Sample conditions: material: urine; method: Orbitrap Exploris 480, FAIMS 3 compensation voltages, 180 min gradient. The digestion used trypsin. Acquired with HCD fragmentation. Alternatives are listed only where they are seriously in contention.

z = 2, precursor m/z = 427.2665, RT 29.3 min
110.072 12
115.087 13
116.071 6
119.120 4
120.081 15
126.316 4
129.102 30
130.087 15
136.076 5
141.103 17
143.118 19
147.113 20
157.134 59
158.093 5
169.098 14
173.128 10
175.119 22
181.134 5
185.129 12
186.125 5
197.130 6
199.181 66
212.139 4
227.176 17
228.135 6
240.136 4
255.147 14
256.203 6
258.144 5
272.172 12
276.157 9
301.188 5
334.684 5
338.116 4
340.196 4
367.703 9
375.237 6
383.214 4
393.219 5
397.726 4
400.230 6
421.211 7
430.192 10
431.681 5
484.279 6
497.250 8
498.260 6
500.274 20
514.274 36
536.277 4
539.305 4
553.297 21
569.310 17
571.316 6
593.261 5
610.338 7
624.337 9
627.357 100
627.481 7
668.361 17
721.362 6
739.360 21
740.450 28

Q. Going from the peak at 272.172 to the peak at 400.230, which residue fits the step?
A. For a gap of 128.058, the match is glutamine (Q), with residue mass 128.059.

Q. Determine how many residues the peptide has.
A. 7 amino acid residues.

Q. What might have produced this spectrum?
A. LLLNQPR
Estimated probability: 99%
Not ruled out: none in contention

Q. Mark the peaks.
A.
m/z 627.357: y5
m/z 199.181: a2
m/z 514.274: y4
m/z 175.119: y1
m/z 227.176: b2
m/z 255.147: y2-17
m/z 272.172: y2
m/z 497.250: y4-17
m/z 400.230: y3
m/z 158.093: y1-17

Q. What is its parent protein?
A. Leucine-rich repeat-containing protein 15 (LRRC15, Q8TF66), residues 438 to 444.

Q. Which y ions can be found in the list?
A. y1, y2, y3, y4 and y5.

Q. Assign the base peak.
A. The identity of the m/z 627.357 peak is y5: the last 5 residues (LNQPR), charge 1+.

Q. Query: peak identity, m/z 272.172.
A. The peak at m/z 272.172 is y2: the last 2 residues (PR), charge 1+.